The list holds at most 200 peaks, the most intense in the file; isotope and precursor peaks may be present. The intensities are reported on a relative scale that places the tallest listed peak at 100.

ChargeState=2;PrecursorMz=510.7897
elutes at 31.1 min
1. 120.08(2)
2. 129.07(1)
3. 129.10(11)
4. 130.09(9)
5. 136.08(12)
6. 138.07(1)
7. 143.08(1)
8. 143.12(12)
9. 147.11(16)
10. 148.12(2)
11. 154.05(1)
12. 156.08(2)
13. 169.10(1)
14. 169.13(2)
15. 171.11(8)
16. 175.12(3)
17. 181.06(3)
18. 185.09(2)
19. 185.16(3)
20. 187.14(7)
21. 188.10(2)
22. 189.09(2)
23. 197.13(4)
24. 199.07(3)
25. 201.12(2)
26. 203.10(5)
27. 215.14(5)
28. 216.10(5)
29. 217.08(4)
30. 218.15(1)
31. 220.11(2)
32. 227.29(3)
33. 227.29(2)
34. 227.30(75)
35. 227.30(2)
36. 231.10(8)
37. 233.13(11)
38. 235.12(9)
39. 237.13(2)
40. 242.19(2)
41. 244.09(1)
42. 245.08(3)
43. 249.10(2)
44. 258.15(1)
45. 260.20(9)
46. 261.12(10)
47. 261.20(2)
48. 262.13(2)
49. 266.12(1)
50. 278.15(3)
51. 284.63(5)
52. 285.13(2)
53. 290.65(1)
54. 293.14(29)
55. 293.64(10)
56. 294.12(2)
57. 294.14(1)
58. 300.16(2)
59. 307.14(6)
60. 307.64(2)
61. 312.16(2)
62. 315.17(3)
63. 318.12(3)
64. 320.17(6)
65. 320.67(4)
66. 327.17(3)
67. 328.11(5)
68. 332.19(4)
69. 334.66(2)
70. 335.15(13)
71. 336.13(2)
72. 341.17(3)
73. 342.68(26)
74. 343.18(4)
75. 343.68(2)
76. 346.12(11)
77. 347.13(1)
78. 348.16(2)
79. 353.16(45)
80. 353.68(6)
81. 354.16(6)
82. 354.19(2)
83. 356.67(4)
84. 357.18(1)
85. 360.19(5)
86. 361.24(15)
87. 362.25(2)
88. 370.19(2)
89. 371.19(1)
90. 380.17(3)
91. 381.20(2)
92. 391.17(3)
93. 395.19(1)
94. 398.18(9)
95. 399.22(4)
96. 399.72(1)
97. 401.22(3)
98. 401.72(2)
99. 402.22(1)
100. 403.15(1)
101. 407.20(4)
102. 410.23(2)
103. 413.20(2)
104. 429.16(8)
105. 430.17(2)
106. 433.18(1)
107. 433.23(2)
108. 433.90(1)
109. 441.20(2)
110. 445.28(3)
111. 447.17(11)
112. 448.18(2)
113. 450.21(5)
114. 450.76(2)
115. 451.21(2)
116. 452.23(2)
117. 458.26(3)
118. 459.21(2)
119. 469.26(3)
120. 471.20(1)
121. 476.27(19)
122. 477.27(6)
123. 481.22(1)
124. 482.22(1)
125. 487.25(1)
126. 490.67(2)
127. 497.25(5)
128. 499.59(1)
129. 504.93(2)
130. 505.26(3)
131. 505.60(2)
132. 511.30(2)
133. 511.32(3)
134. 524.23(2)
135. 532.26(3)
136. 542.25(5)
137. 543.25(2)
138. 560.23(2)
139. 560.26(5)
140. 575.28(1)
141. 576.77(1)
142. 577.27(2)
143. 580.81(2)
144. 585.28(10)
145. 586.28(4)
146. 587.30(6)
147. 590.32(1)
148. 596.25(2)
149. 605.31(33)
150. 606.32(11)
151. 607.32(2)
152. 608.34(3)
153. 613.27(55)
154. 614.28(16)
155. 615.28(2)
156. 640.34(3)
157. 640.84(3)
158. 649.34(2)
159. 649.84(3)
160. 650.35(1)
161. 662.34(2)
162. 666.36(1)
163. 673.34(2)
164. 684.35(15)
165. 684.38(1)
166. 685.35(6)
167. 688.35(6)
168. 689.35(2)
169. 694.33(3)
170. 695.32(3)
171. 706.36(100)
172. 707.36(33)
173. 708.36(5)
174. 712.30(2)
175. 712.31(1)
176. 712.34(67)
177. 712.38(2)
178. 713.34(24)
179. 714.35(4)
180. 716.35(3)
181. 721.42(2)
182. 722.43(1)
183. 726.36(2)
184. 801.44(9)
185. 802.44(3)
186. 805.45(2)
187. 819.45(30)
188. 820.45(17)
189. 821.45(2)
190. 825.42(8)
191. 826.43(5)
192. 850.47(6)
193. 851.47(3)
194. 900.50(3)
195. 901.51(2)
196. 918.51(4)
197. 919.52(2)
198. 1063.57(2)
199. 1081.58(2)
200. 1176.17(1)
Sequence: AVEIYIQGK, very likely, 90%
Calculated monoisotopic mass: 1019.5651 Da; Mass error: -0.3 ppm
Ion assignments:
- 147.11: y1
- 143.12: a2
- 136.08: Imm-Y
- 129.10: y1-H2O
- 130.09: y1-NH3
- 171.11: b2
- 850.47: y7
- 332.19: y3
- 851.47: y7 isotope
- 445.28: y4
- 608.34: y5
- 315.17: y3-NH3
- 148.12: y1 isotope
- 721.42: y6
- 300.16: b3
- 722.43: y6 isotope
Apparently also in the isolation window: SQHPYVLTEDTLK [z=3] - b2 216.10, y2 260.20, b3 353.16, y3 361.24, b4 450.21, y4 476.27, y5 605.31, b5 613.27, y6 706.36, b6 712.34, y7 819.45, b7 825.42, y8 918.51, y9 1081.58

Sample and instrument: Species of origin: Homo sapiens. The protease used was trypsin. Spectra were acquired by HCD fragmentation; the instrument was Orbitrap Exploris 480.